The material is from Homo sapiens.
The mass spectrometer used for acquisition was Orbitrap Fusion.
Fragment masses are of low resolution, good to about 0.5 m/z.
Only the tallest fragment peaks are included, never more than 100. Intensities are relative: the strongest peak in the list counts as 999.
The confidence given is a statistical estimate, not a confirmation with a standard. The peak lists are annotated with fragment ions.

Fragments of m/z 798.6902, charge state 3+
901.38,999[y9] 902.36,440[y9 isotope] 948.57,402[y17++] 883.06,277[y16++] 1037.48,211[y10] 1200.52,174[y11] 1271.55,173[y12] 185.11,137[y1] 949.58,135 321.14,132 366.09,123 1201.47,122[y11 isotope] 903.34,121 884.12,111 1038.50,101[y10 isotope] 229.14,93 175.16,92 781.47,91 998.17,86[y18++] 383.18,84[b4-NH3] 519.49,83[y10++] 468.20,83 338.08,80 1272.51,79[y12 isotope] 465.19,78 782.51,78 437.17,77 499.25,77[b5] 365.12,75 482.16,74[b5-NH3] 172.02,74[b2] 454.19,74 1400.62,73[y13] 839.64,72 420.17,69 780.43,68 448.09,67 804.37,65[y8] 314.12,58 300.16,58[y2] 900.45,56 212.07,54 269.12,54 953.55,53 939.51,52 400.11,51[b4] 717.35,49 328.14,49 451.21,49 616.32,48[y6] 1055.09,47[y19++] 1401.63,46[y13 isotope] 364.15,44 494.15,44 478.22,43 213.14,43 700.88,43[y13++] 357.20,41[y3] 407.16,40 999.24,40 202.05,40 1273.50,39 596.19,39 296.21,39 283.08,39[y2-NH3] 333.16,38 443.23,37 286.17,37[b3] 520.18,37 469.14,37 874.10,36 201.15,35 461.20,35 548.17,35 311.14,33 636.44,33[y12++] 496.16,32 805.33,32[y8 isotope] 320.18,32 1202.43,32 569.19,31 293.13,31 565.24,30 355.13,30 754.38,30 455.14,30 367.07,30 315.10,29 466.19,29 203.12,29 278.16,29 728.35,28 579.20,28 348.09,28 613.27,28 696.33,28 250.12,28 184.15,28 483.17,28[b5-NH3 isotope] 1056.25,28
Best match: GNNNVMSNYEAYK[Label:13C(6)15N(2)]PSTGAMGDR[Label:13C(6)15N(4)]
ID confidence: secure, 99%
PTMs: a heavy SILAC label on K13 and a heavy SILAC label on R22
Molecular formula: C85[13C]12H150N24[15N]6O36S2
Theoretical neutral mass: 2393.0495 Da
Share of listed intensity explained: 54%
Bonds covered: 15 of 21
Protein's organism: Homo sapiens
Order taken from the database: G1-N2, S7-Y9, S15-T16, G17-M19